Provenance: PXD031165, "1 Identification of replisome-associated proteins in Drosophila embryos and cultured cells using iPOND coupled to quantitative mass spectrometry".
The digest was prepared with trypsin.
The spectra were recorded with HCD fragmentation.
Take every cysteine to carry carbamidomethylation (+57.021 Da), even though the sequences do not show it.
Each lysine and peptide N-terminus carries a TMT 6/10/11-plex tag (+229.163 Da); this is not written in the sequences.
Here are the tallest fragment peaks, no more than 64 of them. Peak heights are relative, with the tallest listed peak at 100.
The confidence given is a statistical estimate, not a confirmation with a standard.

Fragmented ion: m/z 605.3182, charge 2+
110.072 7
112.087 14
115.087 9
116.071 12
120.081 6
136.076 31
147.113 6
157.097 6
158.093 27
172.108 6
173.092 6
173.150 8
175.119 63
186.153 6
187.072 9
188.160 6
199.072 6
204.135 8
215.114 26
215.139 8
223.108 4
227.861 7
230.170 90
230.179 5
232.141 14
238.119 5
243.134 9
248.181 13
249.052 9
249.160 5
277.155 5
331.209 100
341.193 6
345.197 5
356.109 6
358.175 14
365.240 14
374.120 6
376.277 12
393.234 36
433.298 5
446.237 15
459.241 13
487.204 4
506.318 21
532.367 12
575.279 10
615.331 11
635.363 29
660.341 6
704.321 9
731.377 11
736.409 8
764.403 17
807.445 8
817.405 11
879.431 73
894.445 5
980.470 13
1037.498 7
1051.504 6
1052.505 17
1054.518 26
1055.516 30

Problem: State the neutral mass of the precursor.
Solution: Take the m/z, subtract 1.00728, multiply what remains by 2, and you get 1208.622 Da.

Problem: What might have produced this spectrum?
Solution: YIEEDVGR - almost certain, 99%

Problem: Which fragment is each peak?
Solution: 331.209 (y3), 230.170 (whole tag), 879.431 (b5), 175.119 (y1), 393.234 (b1), 136.076 (Y immonium), 635.363 (b3), 158.093 (y1-NH3), 215.114 (y2-NH3), 506.318 (b2), 764.403 (b4), 446.237 (y4), 365.240 (a1), 112.087 (R-NH3 immonium), 232.141 (y2), 817.405 (y7), 575.279 (y5), 704.321 (y6), 243.134 (internal IE), 215.139 (internal IE-CO), 736.409 (a4), 374.120 (internal EED), 356.109 (internal EED-H2O), 157.097 (internal VG), 487.204 (internal IEED)

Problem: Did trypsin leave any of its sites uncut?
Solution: Missed sites: 0.

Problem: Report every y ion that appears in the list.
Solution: y1, y2, y3, y4, y5, y6 and y7.

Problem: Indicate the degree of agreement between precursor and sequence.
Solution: A theoretical m/z of 605.3193 puts the error at -1.8 ppm.